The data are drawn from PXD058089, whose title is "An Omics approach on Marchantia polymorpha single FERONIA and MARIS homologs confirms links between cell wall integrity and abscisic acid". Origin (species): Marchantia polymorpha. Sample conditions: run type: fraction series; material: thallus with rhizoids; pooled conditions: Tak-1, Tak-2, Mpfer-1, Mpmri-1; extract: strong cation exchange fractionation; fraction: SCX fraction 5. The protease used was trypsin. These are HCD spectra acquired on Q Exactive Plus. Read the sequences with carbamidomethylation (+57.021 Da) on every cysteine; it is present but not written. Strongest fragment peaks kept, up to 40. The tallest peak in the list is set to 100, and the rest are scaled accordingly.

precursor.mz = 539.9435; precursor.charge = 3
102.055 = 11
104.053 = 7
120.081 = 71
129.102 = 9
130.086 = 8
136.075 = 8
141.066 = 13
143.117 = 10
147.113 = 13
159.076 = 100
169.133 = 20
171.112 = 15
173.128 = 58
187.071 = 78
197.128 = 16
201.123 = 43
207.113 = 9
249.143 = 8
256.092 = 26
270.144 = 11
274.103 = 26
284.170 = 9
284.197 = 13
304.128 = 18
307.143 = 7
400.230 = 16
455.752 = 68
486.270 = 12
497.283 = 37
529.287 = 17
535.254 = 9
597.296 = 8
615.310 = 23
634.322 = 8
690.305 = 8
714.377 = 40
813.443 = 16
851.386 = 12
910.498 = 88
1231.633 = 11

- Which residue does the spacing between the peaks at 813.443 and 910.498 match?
  Gap: 97.055 | Match: proline (P) | Residue mass: 97.053

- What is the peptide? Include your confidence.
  {"DASISSFPVVETTHK": "high"}

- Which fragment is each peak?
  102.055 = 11 imm(E)
104.053 = 7 unassigned
120.081 = 71 imm(F)
129.102 = 9 y1-H2O
130.086 = 8 y1-NH3
136.075 = 8 unassigned
141.066 = 13 unassigned
143.117 = 10 unassigned
147.113 = 13 y1
159.076 = 100 a2
169.133 = 20 internal PV-CO
171.112 = 15 unassigned
173.128 = 58 internal SI-CO
187.071 = 78 b2
197.128 = 16 internal PV
201.123 = 43 internal SI
207.113 = 9 unassigned
249.143 = 8 unassigned
256.092 = 26 b3-H2O
270.144 = 11 unassigned
274.103 = 26 b3
284.170 = 9 y2
284.197 = 13 unassigned
304.128 = 18 unassigned
307.143 = 7 unassigned
400.230 = 16 unassigned
455.752 = 68 y8²⁺
486.270 = 12 y4
497.283 = 37 unassigned
529.287 = 17 y9²⁺
535.254 = 9 unassigned
597.296 = 8 y5-H2O
615.310 = 23 y5
634.322 = 8 unassigned
690.305 = 8 b7-H2O
714.377 = 40 y6
813.443 = 16 y7
851.386 = 12 unassigned
910.498 = 88 y8
1231.633 = 11 y11

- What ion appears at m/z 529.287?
  Identity of m/z 529.287: y9²⁺ - the last 9 residues (FPVVETTHK), charge 2+.

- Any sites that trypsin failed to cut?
  It has none.

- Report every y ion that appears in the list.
  y1, y2, y4, y5, y6, y7, y8, y9 and y11.

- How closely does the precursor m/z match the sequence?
  Using the theoretical m/z of 539.9421, one obtains an error of +2.5 ppm.